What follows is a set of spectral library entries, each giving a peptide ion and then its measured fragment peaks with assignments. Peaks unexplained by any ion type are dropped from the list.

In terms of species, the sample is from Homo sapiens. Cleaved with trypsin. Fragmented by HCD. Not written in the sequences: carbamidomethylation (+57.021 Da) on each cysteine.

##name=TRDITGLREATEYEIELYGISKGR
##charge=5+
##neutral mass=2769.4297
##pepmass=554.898
102.055: 30.6% <imm E> | 136.076: 100.0% <imm Y>
173.129: 9.6% <internal IS-CO> | 175.119: 12.0% <y(1)>
197.128: 16.2% <internal IT-H2O> | 201.123: 16.6% <internal IS>
215.139: 39.8% <internal IT> | 243.134: 29.3% <internal EI>
309.190: 9.0% <y(6) 2+> | 390.722: 18.1% <y(7) 2+>
447.266: 39.9% <y(4)> | 502.781: 11.7% <y(9)-H2O 2+>
511.786: 16.0% <y(9) 2+> | 568.328: 12.9% <y(10) 2+>
598.823: 17.1% <b(11)-H2O 2+> | 607.829: 12.7% <b(11) 2+>
617.374: 48.1% <y(6)> | 672.349: 79.1% <b(12) 2+>
753.881: 20.5% <b(13) 2+> | 780.439: 34.5% <y(7)>
804.405: 14.5% <b(21) 3+> | 818.402: 26.6% <b(14) 2+>
893.527: 12.5% <y(8)>
$$$$
ID confidence: 99%

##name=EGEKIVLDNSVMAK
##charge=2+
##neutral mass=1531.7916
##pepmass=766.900
104.053: 4.5% <imm M> | 129.102: 100.0% <y(1)-H2O>
130.086: 19.6% <y(1)-NH3> | 147.113: 28.0% <y(1)>
218.150: 15.2% <y(2)> | 349.191: 16.9% <y(3)>
448.256: 4.5% <y(4)> | 539.286: 20.9% <b(5)-H2O>
557.291: 15.1% <b(5)> | 764.369: 5.2% <y(7)>
877.443: 11.4% <y(8)> | 976.510: 18.7% <y(9)>
$$$$
ID confidence: 99%